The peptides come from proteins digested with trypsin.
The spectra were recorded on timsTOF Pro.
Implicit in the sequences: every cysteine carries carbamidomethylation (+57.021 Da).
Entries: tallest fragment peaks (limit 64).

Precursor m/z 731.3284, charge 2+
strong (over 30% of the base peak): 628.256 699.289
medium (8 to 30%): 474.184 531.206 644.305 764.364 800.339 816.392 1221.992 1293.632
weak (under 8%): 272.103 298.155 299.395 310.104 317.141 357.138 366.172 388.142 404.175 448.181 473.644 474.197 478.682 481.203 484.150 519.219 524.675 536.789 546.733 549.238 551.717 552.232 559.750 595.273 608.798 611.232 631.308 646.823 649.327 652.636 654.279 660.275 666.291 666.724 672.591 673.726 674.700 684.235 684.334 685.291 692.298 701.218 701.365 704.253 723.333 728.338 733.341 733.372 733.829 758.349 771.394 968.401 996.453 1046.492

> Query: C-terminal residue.
Glutamate, written E.

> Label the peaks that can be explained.
| m/z | ion |
|---|---|
| 474.18 | y4 |
| 531.21 | y5 +G |
| 628.26 | y6 +P |
| 699.29 | y7 +A |
| 800.34 | y8 +T |
| 317.14 | b4 |
| 448.18 | b5 +M |
| 549.24 | b6 +T |
| 611.23 | y6-NH3 |
| 996.45 | y10-H2O |
| 644.31 | b7-H2O |
| 816.39 | b9-H2O |
| 481.20 | int PGPND |

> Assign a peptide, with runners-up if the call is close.
#1 SASAMTLTAPGPNDE 99%

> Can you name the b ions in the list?
b4, b5 and b6.